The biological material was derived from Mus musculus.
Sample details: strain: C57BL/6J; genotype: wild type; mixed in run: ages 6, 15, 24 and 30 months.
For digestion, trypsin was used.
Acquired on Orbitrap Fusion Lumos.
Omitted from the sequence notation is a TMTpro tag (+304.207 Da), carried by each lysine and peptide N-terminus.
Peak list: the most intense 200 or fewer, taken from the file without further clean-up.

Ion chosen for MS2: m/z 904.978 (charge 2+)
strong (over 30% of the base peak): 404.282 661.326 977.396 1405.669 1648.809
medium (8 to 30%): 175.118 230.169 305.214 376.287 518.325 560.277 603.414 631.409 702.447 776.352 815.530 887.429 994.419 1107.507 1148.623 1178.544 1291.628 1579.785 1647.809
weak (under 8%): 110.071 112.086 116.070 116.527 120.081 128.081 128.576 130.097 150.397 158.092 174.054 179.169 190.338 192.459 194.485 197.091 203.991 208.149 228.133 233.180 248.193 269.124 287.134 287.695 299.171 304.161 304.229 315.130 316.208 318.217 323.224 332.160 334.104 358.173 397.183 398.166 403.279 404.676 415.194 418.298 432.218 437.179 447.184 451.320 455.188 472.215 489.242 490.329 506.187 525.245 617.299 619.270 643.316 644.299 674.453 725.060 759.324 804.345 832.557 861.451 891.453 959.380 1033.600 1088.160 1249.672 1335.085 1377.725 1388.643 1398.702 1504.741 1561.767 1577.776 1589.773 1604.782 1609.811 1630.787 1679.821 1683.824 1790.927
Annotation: 175.118 (y1 +R), 304.161 (y2 +E), 432.218 (y3 +Q), 489.242 (y4 +G), 560.277 (y5 +A), 661.326 (y6 +T), 776.352 (y7 +D), 994.419 (y8 +W(diox)), 1107.507 (y9 +I), 1178.544 (y10 +A), 1291.628 (y11 +L), 1405.669 (y12 +N), 404.282 (b1 +V), 518.325 (b2 +N), 631.409 (b3 +L), 702.447 (b4 +A), 815.530 (b5 +I), 1033.600 (b6 +W(diox)), 1148.623 (b7 +D), 1249.672 (b8 +T), 1377.725 (b10 +AG), 158.092 (y1-NH3), 287.134 (y2-NH3), 415.194 (y3-NH3), 472.215 (y4-NH3), 643.316 (y6-H2O), 644.299 (y6-NH3), 759.324 (y7-NH3), 977.396 (y8-NH3), 1388.643 (y12-NH3), 376.287 (a1), 490.329 (a2), 603.414 (a3), 674.453 (a4), 228.133 (internal NL), 299.171 (internal NLA), 315.130 (internal GQE), 332.160 (internal IW(diox)), 334.104 (internal W(diox)D), 358.173 (internal TAGQ), 447.184 (internal IW(diox)D), 506.187 (internal W(diox)DTA), 112.086 (immonium R-NH3), 305.214 (intact tag)
Peptide: VNLAIW(diox)DTAGQER
Certainty: very likely
Other candidates: none
Modifications: dioxidation on W6
Share of listed intensity explained: 67%
Cleavages seen: 12 of 12
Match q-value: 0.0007
Species: Mus musculus